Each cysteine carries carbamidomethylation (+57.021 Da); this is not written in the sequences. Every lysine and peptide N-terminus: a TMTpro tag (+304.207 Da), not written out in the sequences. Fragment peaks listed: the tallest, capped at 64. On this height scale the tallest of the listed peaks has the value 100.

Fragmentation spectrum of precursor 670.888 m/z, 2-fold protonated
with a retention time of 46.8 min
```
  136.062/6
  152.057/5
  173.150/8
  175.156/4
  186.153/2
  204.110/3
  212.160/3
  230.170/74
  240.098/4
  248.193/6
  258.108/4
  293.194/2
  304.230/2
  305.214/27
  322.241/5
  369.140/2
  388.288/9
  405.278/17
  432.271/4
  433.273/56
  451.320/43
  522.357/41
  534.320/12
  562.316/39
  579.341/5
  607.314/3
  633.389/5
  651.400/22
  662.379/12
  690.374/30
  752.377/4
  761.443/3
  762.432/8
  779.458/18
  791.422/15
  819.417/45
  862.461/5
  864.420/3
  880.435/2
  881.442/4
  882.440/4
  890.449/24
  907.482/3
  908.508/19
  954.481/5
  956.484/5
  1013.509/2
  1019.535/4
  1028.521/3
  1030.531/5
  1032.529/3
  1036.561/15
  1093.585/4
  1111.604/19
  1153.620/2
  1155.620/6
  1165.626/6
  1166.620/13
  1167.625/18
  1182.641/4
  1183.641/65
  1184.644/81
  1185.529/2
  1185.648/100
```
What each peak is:
451.320: y1 +K
522.357: y2 +A
651.400: y3 +E
779.458: y4 +Q
908.508: y5 +E
433.273: b2 +AG
562.316: b3 +E
690.374: b4 +Q
819.417: b5 +E
890.449: b6 +A
633.389: y3-H2O
761.443: y4-H2O
762.432: y4-NH3
405.278: a2
534.320: a3
791.422: a5
862.461: a6
662.379: p-NH3²⁺
240.098: internal EQ-H2O
258.108: internal EQ
305.214: tag ion
Top candidate: AGEQEAK - more likely than not, 70%; or AGEEQAK - less likely, 5%; or anything else - less likely, 25%
Observed mass: 1339.761 Da

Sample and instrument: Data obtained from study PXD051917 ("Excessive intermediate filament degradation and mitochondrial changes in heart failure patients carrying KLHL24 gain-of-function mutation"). The sample was obtained from Homo sapiens. The protease here was trypsin. Acquisition details: instrument Orbitrap Exploris 480, fragmentation HCD.